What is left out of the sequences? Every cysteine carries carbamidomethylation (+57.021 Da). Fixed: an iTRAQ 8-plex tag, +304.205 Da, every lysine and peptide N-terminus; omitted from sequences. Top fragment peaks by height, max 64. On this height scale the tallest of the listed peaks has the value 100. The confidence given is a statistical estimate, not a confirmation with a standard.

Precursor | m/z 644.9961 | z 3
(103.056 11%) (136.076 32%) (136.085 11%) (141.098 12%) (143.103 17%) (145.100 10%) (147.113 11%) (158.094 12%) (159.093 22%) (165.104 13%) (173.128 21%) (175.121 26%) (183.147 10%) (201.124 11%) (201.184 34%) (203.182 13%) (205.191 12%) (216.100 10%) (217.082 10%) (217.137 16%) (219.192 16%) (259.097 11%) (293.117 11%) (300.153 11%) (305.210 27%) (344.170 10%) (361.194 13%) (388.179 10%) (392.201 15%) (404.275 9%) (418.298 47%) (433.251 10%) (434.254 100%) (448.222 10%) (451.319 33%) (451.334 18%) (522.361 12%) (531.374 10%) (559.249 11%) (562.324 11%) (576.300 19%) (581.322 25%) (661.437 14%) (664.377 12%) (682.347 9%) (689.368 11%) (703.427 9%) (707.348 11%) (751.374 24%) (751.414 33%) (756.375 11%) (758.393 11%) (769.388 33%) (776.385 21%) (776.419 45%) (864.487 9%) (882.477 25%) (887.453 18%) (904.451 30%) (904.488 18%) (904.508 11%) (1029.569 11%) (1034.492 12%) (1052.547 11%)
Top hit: EFTSLFQSLQSWR (prob. 99%)
Modifications: only the fixed ones
Backbone bonds with an ion: 10 of 12
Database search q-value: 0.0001
Neutral mass: 1931.966 Da
Assignments: 158.09: y1-NH3; 159.09: immonium W; 175.12: y1; 305.21: whole tag; 344.17: y2-NH3; 361.19: y2; 434.25: b1; 448.22: y3; 576.30: y4; 581.32: b2; 689.37: y5; 758.39: y6-H2O; 776.42: y6; 864.49: b5-H2O; 882.48: b5; 887.45: y7-NH3; 904.45: y7; 1029.57: b6; 1034.49: y8-NH3

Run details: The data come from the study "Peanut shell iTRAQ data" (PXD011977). This one is from Arachis hypogaea. Experimental condition: run type: fraction series; material: shell; extract: high-pH reversed-phase peptide fraction; itraq channels: mixed treatment conditions. The protein sample was treated with trypsin for digestion. Data were collected on TripleTOF 5600.